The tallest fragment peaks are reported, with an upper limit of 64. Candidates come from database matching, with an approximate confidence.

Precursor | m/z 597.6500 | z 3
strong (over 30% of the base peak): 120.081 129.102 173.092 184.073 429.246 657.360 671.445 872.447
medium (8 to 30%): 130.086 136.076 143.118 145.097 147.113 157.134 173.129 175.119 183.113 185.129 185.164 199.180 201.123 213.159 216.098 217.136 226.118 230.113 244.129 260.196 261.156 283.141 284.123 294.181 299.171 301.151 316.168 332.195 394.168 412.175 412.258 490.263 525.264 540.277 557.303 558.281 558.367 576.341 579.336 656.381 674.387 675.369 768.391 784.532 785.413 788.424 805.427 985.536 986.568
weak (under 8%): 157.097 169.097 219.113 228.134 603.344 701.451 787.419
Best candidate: TAAFVLAMLSQVEPANK selected as M+1, probability 0.90
Modifications: none
Intensity explained: 65%
From protein: ATP-dependent RNA helicase DDX19B (DDX19B, Q9UMR2)
Fragment matches: {"y(1)": 147.113, "y(2)": 261.156, "y(3)": 332.195, "y(4)": 429.246, "y(5)": 558.281, "y(6)": 657.360, "y(7)": 785.413, "y(8)": 872.447, "y(9)": 985.536, "b(2)": 173.092, "b(3)": 244.129, "b(5)": 490.263, "b(6)": 603.344, "b(7)": 674.387, "b(8)": 805.427, "y(1)-H2O": 129.102, "y(1)-NH3": 130.086, "y(5)-H2O": 540.277, "y(7)-NH3": 768.391, "b(3)-H2O": 226.118, "b(7)-H2O": 656.381, "b(8)-H2O": 787.419, "a(2)": 145.097, "LA-CO internal": 157.134, "PA internal": 169.097, "LS-CO internal": 173.129, "LS-H2O internal": 183.113, "LA internal": 185.129, "VL-CO internal": 185.164, "LS internal": 201.123, "VL internal": 213.159, "SQ internal": 216.098, "AF internal": 219.113, "QV internal": 228.134, "PAN internal": 283.141, "LAM internal": 316.168, "imm. F": 120.081, "b(8)-H2O isotope": 788.424}

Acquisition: Sample species: Homo sapiens. Recorded for this sample: run type: fraction series; strain: HEK293; material: cells; dose: 250 µg peptide; fraction: 05. The sample was digested using trypsin. The experiment used HCD for fragmentation.